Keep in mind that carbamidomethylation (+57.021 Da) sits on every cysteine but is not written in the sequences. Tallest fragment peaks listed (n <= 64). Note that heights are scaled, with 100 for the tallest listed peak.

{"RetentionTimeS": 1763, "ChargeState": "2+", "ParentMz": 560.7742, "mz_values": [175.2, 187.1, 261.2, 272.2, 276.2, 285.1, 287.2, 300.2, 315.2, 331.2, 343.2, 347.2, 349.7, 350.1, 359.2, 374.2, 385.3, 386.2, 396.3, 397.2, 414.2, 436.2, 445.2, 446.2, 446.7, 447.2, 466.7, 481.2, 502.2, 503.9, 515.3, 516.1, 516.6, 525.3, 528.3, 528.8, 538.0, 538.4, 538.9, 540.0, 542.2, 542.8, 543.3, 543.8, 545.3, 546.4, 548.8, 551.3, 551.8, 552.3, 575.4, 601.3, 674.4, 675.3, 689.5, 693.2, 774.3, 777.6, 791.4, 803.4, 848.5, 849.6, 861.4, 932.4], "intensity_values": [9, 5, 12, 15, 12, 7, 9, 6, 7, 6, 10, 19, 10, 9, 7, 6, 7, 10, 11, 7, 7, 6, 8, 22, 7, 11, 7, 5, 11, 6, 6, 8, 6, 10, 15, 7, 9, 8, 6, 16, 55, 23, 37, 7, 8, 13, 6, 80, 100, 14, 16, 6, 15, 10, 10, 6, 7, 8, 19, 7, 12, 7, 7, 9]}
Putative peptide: STEEVEVATR (0.99)
Calculated mass: 1119.5408 Da
Matched intensity: 30%
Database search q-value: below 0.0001
From protein: Dynein heavy chain (AB1Y20_010554, A0AB34ISL0)
Protein's organism: Prymnesium parvum
Order taken from the database: S1-T2
Ion assignments:
| m/z | ion |
|---|---|
| 551.8 | p-H2O^2 |
| 446.2 | y4 |
| 347.2 | y3 |
| 575.4 | y5 |
| 674.4 | y6 |
| 546.4 | b5 |
| 276.2 | y2 |
| 447.2 | b4 |
| 932.4 | y8 |
| 175.2 | y1 |
| 466.7 | y8^2 |
| 774.3 | b7 |
| 803.4 | y7 |
| 300.2 | b3-H2O |

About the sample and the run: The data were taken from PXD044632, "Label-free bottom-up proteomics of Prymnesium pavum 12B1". The sample was obtained from Prymnesium parvum. Conditions of this sample: strain: 12B1; material: lyophilized cell pellet; extract: tryptic peptides (urea/SDS lysate). Protein cleavage by trypsin. The mass spectrometer used was Orbitrap Fusion, with CID as the fragmentation method. The fragment scans are low resolution (about ±0.5 m/z).